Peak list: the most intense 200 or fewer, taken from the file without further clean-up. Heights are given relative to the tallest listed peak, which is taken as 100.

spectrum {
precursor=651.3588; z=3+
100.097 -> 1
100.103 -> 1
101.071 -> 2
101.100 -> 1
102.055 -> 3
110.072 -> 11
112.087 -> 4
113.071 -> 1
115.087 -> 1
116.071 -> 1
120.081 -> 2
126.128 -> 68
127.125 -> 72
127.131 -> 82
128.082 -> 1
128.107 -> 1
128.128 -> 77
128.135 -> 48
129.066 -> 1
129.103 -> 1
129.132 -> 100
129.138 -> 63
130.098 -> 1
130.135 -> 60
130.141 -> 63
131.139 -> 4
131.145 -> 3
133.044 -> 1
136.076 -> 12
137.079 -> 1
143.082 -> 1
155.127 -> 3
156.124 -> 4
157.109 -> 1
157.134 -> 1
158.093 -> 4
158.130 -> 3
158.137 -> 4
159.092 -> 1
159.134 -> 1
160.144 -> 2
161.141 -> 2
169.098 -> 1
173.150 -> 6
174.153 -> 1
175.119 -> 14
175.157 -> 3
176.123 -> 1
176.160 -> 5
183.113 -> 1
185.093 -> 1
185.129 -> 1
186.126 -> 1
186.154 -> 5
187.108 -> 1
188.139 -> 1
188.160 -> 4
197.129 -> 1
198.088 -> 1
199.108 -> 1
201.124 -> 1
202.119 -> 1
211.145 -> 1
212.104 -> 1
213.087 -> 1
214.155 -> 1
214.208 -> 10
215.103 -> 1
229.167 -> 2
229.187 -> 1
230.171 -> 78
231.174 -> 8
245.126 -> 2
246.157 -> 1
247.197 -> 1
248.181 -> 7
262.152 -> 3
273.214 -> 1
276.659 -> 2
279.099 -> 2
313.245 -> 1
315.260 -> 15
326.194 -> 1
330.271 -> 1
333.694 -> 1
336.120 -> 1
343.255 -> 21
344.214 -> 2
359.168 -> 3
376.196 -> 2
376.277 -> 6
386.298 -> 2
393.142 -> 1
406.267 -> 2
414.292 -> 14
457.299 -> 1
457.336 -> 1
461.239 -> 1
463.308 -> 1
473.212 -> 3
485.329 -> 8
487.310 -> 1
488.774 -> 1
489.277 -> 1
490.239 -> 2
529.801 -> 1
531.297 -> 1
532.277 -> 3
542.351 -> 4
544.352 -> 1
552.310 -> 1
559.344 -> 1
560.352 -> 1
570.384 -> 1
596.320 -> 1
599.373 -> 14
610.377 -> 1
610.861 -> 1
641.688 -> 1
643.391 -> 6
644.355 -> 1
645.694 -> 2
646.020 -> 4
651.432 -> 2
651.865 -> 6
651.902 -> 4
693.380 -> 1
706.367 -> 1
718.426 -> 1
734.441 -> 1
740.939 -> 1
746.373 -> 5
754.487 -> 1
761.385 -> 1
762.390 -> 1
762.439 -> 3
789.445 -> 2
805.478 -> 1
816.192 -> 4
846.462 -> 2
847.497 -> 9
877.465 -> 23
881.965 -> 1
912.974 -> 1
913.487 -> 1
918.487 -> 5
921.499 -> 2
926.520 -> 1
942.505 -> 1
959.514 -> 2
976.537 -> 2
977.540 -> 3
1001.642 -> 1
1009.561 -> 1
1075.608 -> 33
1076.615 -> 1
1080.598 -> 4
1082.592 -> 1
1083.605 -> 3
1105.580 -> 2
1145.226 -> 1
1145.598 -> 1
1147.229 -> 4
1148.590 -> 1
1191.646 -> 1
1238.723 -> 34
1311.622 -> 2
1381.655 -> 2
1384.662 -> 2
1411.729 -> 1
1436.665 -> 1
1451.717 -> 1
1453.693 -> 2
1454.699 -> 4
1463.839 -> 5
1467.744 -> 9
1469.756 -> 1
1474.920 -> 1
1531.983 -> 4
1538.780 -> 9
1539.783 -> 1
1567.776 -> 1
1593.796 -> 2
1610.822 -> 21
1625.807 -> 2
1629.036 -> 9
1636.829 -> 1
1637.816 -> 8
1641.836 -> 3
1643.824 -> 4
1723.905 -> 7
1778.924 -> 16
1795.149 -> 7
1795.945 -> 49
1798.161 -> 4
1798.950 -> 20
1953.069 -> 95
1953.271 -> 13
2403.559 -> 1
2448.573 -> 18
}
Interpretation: [+229.1629]-LAAGGYDVEK[+229.1629]NNSR
Certainty: confident
Molecular formula: C78[13C]8H140N22[15N]2O27; Theoretical neutral mass: 1951.0529 Da; Precursor error: +0.9 ppm; Bond coverage: 13 of 13; Protein's organism: Homo sapiens; Cleavage: one end was not made by the enzyme; Order not shown by the fragments: none
What each peak is:
ion	m/z
y(1)	175.119
y(2)	262.152
y(3)	376.196
y(4)	490.239
y(5)	847.497
y(6)(2+)	488.774
y(7)	1075.608
y(11)	1467.744
y(12)	1538.780
b(1)	343.255
b(2)	414.292
b(3)	485.329
b(4)	542.351
b(5)	599.373
b(6)	762.439
b(7)	877.465
b(8)	976.537
b(9)	1105.580
y(1)-H2O	157.109
y(1)-NH3	158.093
y(2)-NH3	245.126
y(3)-NH3	359.168
y(4)-NH3	473.212
y(6)-NH3	959.514
y(12)-NH3(2+)	761.385
a(1)	315.260
a(2)	386.298
a(3)	457.336
a(6)	734.441
GYD internal	336.120
GGYD internal	393.142
imm E	102.055
imm R-NH3	112.087
imm Y	136.076
cleaved tag	230.171
reporter	126.128
reporter	127.125
reporter	127.131
reporter	128.128
reporter	128.135
reporter	129.132
reporter	129.138
reporter	130.135
reporter	130.141
reporter	131.139
reporter	131.145
imm Y 13C	137.079
y(1) 13C	176.123
cleaved tag 13C	231.174
y(7) 13C	1076.615
y(12) 13C	1539.783

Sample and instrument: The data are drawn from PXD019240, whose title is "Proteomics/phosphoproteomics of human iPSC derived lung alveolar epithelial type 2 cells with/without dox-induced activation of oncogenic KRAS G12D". The sample material stems from Homo sapiens. Sample conditions: strain: iPSC line with NKX2-1 GFP and SFTPC tdTomato reporters; material: iPSC-derived alveolar epithelial type 2 cells; genotype: doxycycline-inducible KRAS G12D in AAVS1; extract: whole proteome; tmt mix: doxycycline vs vehicle. Protease: trypsin. MS used: Q Exactive HF-X. Note that fragments of known charge are reported as if singly charged.